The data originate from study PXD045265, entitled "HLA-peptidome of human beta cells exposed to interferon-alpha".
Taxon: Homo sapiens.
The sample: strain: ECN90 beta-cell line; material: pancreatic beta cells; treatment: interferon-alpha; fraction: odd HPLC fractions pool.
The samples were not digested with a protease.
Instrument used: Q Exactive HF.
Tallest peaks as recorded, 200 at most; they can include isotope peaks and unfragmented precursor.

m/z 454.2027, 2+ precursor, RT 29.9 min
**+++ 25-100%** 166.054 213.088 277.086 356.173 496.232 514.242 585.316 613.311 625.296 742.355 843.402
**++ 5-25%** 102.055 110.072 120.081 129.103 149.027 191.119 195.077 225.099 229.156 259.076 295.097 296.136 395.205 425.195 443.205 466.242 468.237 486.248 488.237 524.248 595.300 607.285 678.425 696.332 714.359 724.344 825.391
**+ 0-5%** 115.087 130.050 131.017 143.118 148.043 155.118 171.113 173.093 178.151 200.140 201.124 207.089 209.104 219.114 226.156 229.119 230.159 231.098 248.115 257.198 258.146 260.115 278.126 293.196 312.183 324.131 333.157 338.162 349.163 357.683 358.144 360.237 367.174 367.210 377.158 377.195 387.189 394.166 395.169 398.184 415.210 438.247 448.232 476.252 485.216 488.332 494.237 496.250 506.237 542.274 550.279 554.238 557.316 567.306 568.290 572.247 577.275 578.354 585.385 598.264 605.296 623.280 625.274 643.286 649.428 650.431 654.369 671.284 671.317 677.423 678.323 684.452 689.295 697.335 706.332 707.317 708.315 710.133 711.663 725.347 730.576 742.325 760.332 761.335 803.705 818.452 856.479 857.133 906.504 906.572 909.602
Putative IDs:
1) FAHSAVEM(ox) [confident]
Molecular formula: C39H58N10O13S
Calculated mass: 906.3906 Da
Intensity explained: 70%
Bond coverage: 7 of 7
Taxon: Homo sapiens
Annotation:
166.054	y1+
295.097	y2+
394.166	y3+
689.295	y6+
760.332	y7+
219.114	b2+
356.173	b3+
443.205	b4+
514.242	b5+
613.311	b6+
742.355	b7+
148.043	y1-H2O+
231.098	y2-CH4SO+
277.086	y2-H2O+
488.237	y5-CH4SO+
625.296	y6-CH4SO+
671.284	y6-H2O+
696.332	y7-CH4SO+
742.325	y7-H2O+
338.162	b3-H2O+
425.195	b4-H2O+
496.232	b5-H2O+
595.300	b6-H2O+
724.344	b7-H2O+
191.119	a2+
415.210	a4+
486.248	a5+
585.316	a6+
714.359	a7+
143.118	AV-CO internal
171.113	AV internal
201.124	VE-CO internal
207.089	HS-H2O internal
209.104	AH internal
225.099	HS internal
229.119	VE internal
258.146	SAV internal
278.126	AHS-H2O internal
296.136	AHS internal
367.174	AHSA internal
387.189	SAVE internal
395.205	HSAV internal
102.055	imm(E)
110.072	imm(H)
120.081	imm(F)
697.335	y7-CH4SO+ iso1
725.347	b7-H2O+ iso1
761.335	y7+ iso1